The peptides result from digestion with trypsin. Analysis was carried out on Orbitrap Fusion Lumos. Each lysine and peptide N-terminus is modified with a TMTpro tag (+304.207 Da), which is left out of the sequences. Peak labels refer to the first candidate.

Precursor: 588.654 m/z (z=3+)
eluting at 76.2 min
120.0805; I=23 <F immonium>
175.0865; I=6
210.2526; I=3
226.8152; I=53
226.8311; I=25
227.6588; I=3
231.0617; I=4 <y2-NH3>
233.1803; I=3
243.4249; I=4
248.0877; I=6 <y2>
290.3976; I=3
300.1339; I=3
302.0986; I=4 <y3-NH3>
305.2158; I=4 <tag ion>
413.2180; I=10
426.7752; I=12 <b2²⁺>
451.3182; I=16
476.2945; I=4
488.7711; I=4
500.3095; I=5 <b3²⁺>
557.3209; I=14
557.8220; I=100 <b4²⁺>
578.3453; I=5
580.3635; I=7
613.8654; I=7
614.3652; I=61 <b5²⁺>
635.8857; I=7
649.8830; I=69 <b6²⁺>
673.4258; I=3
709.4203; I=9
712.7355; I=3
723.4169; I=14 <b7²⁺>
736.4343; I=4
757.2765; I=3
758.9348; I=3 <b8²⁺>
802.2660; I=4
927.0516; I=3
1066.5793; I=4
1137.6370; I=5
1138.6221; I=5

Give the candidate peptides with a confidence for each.
DKFDLAFAND
Reliability: 99%